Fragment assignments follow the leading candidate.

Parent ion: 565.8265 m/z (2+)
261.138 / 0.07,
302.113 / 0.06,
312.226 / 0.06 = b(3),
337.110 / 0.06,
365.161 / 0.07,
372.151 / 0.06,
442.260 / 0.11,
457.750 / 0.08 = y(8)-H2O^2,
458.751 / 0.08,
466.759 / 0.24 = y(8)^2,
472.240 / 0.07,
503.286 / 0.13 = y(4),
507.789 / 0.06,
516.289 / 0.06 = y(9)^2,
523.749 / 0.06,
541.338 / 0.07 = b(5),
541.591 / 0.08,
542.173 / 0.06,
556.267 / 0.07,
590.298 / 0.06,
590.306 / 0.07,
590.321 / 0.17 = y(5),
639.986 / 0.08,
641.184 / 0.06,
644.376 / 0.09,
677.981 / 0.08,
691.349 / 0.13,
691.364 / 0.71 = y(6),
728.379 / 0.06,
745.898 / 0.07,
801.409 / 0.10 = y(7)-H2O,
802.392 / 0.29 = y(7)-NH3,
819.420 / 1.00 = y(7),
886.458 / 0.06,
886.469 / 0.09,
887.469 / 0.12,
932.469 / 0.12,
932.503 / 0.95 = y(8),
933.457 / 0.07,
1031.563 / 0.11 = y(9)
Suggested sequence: VVIQTSEINK
Certainty: confident
PTMs: none
Calculated mass: 1129.6343 Da
Precursor mass error: +3.7 ppm
Intensity explained: 66%
Bonds covered: 6 of 9
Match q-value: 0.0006
Species: Candidatus Lokiarchaeum
Observed mass: 1129.638 Da

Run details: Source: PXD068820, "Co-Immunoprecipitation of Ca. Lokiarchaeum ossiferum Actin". The sample is from Candidatus Lokiarchaeum ossiferum. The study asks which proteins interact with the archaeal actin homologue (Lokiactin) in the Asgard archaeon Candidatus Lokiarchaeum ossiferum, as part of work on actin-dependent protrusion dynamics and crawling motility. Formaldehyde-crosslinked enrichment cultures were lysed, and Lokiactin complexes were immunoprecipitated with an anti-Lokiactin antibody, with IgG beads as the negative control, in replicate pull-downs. The sample: material: formaldehyde-crosslinked cell lysate; treatment: IgG beads (control); extract: immunoprecipitation, on-bead digest. Cleavage enzyme: trypsin. The experiment used timsTOF HT as its mass spectrometer.